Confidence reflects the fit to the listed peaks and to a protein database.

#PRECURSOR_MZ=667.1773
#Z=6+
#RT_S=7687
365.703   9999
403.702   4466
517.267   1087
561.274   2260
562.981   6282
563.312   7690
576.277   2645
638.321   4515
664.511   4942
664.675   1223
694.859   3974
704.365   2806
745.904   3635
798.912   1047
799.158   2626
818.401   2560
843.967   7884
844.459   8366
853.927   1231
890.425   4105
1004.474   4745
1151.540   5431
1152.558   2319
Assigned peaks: 704.365 (y6+), 890.425 (y8+), 1004.474 (y9+), 1151.540 (y10+), 576.277 (y10++), 818.401 (y15++), 853.927 (y16++), 403.702 (b7++), 517.267 (b10++), 638.321 (b13++), 694.859 (b14++), 561.274 (b5-NH3+)
Top candidate: HTKPNPMAGVQGGIVEKEAPLHASNVAIFNGETNKADR
P(correct): 0.90
Mass error: -0.7 ppm
Matched intensity: 42%
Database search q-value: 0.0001
Protein: Large ribosomal subunit protein uL24 (rplX, Q88QM4)
Organism: Pseudomonas putida
Observed mass: 3997.020 Da

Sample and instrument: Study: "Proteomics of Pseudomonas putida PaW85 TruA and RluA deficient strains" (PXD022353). The analysed material came from Pseudomonas putida KT2440. Sample details: strain: PaW85 (KT2440 isogenic); material: whole cells; genotype: wild type; medium: M9 glucose + casamino acids; time: mid-log phase. Peptides were produced with trypsin as the protease. Acquisition was done on LTQ Orbitrap XL.